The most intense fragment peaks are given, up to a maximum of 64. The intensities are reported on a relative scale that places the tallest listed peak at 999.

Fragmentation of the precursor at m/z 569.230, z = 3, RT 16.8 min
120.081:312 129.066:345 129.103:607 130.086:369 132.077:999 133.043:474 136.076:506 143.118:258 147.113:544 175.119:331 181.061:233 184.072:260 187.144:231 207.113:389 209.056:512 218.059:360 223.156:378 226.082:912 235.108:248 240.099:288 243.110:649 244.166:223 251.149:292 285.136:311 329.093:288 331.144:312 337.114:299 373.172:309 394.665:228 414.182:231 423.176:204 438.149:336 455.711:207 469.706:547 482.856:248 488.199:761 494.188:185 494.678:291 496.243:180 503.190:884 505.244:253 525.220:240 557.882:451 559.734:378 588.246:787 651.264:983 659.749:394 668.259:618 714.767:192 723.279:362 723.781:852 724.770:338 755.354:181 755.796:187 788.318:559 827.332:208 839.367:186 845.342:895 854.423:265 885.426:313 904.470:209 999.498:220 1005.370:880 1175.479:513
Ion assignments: 129.103 [y1-18], 130.086 [y1-17], 133.043 [imm C(cam)], 136.076 [imm Y], 147.113 [y1], 218.059 [C[Carbamidomethyl]G internal], 226.082 [b2-17], 243.110 [b2], 331.144 [C[Carbamidomethyl]GL internal], 373.172 [y3], 394.665 [y6^2+], 423.176 [y7^2+], 488.199 [y4], 494.188 [y8-18^2+], 494.678 [y8-17^2+], 503.190 [y8^2+], 559.734 [y9^2+], 588.246 [y10^2+], 651.264 [y5], 659.749 [y11-17^2+], 668.259 [y11^2+], 723.279 [y12-18^2+], 723.781 [y12-17^2+], 788.318 [y6], 827.332 [y7-18], 845.342 [y7], 1005.370 [y8], 1175.479 [y10]
ID: NQQC[Carbamidomethyl]GLC[Carbamidomethyl]GHYDN[Ammonia-loss]EK (more likely than not, 70%) or something else (less likely, 30%)
Precursor neutral mass: 1704.668 Da

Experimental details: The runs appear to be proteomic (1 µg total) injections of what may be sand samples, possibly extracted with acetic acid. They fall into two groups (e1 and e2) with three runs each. The protease here was trypsin. Ion dissociation was performed by HCD.